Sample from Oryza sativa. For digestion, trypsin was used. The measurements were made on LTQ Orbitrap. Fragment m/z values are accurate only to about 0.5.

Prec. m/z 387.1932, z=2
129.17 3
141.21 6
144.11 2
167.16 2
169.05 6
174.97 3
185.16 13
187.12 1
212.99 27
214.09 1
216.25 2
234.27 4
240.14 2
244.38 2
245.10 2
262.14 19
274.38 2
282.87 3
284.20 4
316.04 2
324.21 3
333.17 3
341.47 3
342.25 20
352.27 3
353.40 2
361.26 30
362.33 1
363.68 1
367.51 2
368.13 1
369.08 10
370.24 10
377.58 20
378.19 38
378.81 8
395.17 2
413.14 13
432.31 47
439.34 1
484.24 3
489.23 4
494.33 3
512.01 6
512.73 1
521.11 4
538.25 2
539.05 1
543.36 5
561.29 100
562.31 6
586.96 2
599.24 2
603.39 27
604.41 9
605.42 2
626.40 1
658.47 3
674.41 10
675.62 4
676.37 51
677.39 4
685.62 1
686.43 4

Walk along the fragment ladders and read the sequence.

Since the precursor at m/z 387.1932 has charge 2+, its neutral mass is 772.372 Da.

y ladder (C-terminus first), start = water + proton (19.018):
y1 174.97: +155.95 = R
y2 262.14: +87.17 = S
y3 361.26: +99.12 = V
y4 432.31: +71.05 = A
y5 561.29: +128.98 = E
y6 658.47: +97.18 = P
Spacing between the final y ion and MH+: 114.91 = D

In the b series, reading runs from the N-terminus and begins at a proton (1.007):
b2 212.99: +211.98 = a mass that would fit D + P, or L/I + V
b3 342.25: +129.26 = E
b4 413.14: +70.89 = A
MH+ - H2O - last b ion: 342.23 = a mass that would fit R + W

For the matched peptide, DPEAVSR, the calculated mass is 772.372 Da.

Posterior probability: 98%
Marked peaks:
- y5+, 561.29
- y4+, 432.31
- p-H2O++, 378.19
- y3+, 361.26
- b2+, 212.99
- b3+, 342.25
- y2+, 262.14
- b4+, 413.14
- a2+, 185.16
- y5+ iso1, 562.31
- y5-H2O+, 543.36
- y6+, 658.47
- a5+, 484.24
- b3-H2O+, 324.21
- y1+, 174.97
- b5-H2O+, 494.33
- b4-H2O+, 395.17
- y2-NH3+, 245.10
- y3+ iso1, 362.33